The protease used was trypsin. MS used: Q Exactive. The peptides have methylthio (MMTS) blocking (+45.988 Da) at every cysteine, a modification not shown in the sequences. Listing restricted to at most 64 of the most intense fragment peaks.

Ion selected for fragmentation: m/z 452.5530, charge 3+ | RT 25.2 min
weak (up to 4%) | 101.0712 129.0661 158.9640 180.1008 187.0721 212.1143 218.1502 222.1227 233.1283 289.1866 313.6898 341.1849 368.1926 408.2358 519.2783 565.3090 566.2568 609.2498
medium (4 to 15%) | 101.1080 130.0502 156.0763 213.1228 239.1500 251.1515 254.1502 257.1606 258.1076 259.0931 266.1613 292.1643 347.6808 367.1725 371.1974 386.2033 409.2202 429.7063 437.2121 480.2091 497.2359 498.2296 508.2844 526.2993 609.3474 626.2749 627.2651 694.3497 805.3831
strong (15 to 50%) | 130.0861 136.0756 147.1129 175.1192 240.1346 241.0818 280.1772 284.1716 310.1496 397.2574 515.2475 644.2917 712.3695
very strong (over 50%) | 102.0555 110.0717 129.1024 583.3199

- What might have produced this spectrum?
  * KQEEEEGELHK, 99%

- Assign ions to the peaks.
  y1 at 147.11, y2 at 284.17, y3 at 397.26, y4 at 526.30, y5 at 583.32, y5(2+) at 292.16, y6 at 712.37, b2 at 257.16, b3 at 386.20, b4 at 515.25, b5 at 644.29, b8(2+) at 480.21, y1-H2O at 129.10, y1-NH3 at 130.09, y2-H2O at 266.16, y4-H2O at 508.28, y5-H2O at 565.31, y6-H2O at 694.35, y6-H2O(2+) at 347.68, b2-H2O at 239.15, b2-NH3 at 240.13, b3-H2O at 368.19, b4-H2O at 497.24, b5-H2O at 626.27, b5-NH3 at 627.27, a1 at 101.11, int. EG at 187.07, int. EE-H2O at 241.08, int. LH at 251.15, int. QE at 258.11, int. EE at 259.09, int. GELH at 437.21, immonium Q at 101.07, immonium E at 102.06, immonium H at 110.07

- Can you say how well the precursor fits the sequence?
  Computed m/z 452.5528, giving +0.5 ppm error.

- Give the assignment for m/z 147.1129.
  m/z 147.1129 is y1: the last residue (K), charge 1+.

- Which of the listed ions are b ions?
  b2, b3, b4, b5 and b8.

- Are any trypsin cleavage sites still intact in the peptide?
  missed=1; after K1.